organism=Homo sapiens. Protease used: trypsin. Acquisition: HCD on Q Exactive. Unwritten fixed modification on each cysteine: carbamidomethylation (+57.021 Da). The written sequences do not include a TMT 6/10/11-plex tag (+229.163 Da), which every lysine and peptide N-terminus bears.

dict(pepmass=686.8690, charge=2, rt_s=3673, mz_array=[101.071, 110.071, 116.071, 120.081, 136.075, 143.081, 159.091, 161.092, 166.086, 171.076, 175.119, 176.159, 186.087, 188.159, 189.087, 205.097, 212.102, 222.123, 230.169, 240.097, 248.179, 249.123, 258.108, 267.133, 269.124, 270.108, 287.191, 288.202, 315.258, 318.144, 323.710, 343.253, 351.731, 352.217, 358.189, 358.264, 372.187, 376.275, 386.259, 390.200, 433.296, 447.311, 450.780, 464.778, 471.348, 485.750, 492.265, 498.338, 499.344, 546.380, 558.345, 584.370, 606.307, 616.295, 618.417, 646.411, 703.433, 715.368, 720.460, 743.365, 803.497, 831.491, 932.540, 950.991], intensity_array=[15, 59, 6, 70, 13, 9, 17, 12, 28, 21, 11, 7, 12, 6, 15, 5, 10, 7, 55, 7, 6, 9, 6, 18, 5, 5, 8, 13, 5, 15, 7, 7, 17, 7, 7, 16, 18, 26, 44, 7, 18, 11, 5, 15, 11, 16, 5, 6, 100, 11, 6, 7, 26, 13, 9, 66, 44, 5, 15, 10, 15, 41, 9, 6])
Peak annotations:
mz,ion
166.09,y(1) +F
267.13,y(2) +T
287.19,b(1) +G
386.26,b(2) +V
499.34,b(3) +I
646.41,b(4) +F
703.43,b(5) +G
831.49,b(6) +Q
932.54,b(7) +T
249.12,y(2)-H2O
358.26,a(2)
471.35,a(3)
618.42,a(4)
803.50,a(6)
161.09,internal TS-CO
171.08,internal TS-H2O
186.09,internal GQ
189.09,internal TS
205.10,internal FG
101.07,Q immonium
120.08,F immonium
230.17,whole tag
ID: GVIFGQTSSTF [99%]
PTMs: only the fixed ones
Explained intensity: 56%
Backbone bonds with an ion: 9 of 10
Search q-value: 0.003
Measured neutral mass: 1371.723 Da
Order not fixed by the main ion series: none